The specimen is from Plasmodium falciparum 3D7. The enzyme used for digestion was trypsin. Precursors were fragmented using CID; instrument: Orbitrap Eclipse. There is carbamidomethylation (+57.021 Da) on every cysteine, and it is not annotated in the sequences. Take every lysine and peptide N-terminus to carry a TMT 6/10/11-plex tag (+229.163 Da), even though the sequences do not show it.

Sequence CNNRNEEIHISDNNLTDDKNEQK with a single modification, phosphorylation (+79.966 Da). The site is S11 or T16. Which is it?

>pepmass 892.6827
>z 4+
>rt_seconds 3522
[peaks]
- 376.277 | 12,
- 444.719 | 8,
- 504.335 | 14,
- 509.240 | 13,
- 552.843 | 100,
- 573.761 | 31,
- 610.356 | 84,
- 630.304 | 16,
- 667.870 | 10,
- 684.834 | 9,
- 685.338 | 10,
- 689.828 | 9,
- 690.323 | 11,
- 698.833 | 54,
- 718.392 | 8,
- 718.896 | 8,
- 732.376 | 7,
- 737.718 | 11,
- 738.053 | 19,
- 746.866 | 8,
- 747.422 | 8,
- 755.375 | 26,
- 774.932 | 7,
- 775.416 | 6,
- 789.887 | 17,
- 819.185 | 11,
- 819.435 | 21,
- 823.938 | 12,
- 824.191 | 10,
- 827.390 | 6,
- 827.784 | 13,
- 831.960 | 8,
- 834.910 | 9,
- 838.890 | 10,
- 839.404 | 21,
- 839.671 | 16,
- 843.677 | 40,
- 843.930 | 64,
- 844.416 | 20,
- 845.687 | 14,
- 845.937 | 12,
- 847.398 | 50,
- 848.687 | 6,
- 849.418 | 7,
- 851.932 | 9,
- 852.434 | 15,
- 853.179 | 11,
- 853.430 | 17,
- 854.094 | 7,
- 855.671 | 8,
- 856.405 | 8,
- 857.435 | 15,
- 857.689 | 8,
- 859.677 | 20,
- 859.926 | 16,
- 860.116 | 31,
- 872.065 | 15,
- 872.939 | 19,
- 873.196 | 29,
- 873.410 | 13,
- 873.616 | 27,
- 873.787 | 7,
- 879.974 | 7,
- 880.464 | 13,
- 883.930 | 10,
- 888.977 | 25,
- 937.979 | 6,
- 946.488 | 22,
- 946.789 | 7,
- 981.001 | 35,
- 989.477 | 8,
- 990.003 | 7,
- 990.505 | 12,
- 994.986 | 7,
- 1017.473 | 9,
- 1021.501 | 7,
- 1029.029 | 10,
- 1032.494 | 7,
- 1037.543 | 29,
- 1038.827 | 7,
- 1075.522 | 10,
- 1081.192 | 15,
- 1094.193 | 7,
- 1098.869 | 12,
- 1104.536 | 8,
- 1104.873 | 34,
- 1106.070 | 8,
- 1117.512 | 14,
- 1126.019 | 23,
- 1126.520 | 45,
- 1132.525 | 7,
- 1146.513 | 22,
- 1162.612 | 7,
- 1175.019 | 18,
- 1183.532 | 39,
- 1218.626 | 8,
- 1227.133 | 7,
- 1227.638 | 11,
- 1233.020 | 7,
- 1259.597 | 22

The evidence from y10++ at 831.960, y11++ at 888.977 and y12++ at 946.488 fits S11 and not T16. Position of the modification: S11. Written out: CNNRNEEIHIS(ph)DNNLTDDKNEQK.

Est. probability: 0.99
Identified fragments:
- 376.277: y1+
- 504.335: y2+
- 747.422: y4+
- 552.843: y5++
- 610.356: y6++
- 667.870: y7++
- 718.392: y8++
- 774.932: y9++
- 831.960: y10++
- 888.977: y11++
- 946.488: y12++
- 444.719: b5++
- 1017.473: b6+
- 509.240: b6++
- 1146.513: b7+
- 573.761: b7++
- 1259.597: b8+
- 630.304: b8++
- 698.833: b9++
- 755.375: b10++
- 1175.019: b17++
- 879.974: y11-H2O++
- 880.464: y11-NH3++
- 937.979: y12-NH3++
- 981.001: y13-H3PO4++
- 1037.543: y14-H3PO4++
- 1106.070: y15-H3PO4++
- 1162.612: y16-H3PO4++
- 1227.133: y17-H3PO4++
- 689.828: b9-H2O++
- 690.323: b9-NH3++
- 746.866: b10-NH3++
- 789.887: b11-H3PO4++
- 847.398: b12-H3PO4++
- 1126.019: b17-H3PO4++
- 1183.532: b18-H3PO4++
- 989.477: a6+
- 718.896: y8++ iso1
- 1126.520: b17-H3PO4++ iso1
- 1227.638: y17-H3PO4++ iso1